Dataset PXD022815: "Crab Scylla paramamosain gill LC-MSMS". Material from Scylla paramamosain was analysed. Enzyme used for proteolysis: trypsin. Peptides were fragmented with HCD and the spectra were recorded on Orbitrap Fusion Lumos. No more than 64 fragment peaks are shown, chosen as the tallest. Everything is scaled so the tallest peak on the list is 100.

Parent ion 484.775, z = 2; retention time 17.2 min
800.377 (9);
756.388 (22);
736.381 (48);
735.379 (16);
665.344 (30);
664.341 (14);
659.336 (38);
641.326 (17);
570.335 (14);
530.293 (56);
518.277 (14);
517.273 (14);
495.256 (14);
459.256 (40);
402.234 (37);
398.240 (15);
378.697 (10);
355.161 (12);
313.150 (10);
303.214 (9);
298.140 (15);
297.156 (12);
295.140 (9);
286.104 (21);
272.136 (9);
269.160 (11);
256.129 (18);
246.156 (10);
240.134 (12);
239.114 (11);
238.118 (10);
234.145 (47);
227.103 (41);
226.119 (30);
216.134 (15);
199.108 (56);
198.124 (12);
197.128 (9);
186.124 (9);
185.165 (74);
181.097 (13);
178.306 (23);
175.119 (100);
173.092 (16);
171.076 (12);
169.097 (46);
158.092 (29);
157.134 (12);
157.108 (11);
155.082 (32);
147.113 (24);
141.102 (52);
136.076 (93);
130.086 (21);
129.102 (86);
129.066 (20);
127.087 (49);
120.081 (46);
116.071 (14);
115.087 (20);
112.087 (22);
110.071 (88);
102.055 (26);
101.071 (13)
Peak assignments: [(147.11, "y1 +K"), (234.15, "y2 +S"), (402.23, "y4 +PA"), (459.26, "y5 +G"), (530.29, "y6 +A"), (659.34, "y7 +E"), (756.39, "y8 +P"), (378.70, "y8²⁺"), (129.10, "y1-H2O"), (130.09, "y1-NH3"), (216.13, "y2-H2O"), (641.33, "y7-H2O"), (185.17, "a2"), (226.12, "internal-AGP"), (238.12, "internal-PAS-H2O"), (256.13, "internal-PAS"), (297.16, "internal-AGPA"), (298.14, "internal-PEA"), (313.15, "internal-GPAS"), (355.16, "internal-PEAG"), (102.06, "immonium E")]
Sequence: VIPEAGPASK
Assignment confidence: secure, 99%
Close rivals: none
Modified residues: none; Formula: C43H73N11O14; Calculated mass: 967.5338 Da; Matched intensity: 36%; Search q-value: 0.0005; Protein: 2-oxoglutarate dehydrogenase, mitochondrial (O3P69_000035, A0AAW0UVD4); Residues: 889-898; Observed mass: 967.535 Da; Order not shown by the fragments: V1-I2, P7-A8